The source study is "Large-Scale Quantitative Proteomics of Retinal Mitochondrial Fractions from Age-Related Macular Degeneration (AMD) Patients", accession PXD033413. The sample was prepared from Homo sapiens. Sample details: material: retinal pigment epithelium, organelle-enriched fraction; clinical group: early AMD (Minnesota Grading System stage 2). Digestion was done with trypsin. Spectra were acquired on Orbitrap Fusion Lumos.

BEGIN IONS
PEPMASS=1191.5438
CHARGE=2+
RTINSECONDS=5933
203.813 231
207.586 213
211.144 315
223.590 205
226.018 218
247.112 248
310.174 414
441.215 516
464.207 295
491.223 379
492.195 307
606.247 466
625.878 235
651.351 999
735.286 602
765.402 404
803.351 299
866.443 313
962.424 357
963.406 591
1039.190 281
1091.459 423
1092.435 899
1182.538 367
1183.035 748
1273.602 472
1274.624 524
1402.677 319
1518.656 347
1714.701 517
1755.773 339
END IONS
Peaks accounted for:
310.174,y2 +YK
441.215,y3 +M
651.351,y5 +PI
765.402,y6 +N
866.443,y7 +T
1402.677,y11
492.195,b4-NH3
606.247,b5-NH3
735.286,b6-NH3
963.406,b8-NH3
1091.459,b9-H2O
1092.435,b9-NH3
1714.701,b14-NH3
1182.538,precursor-H2O 2+
1183.035,precursor-NH3 2+
211.144,PI internal
Candidates: {"QWGHNELDEPFYTNPIMYK": "90%"}
Modifications: none
Theoretical neutral mass: 2381.0787 Da
Precursor error: -2.4 ppm
Share of listed intensity explained: 64%
Bond coverage: 6 of 18
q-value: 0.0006
Protein: 2-oxoadipate dehydrogenase complex component E1 (DHTKD1, Q96HY7)
Protein's organism: Homo sapiens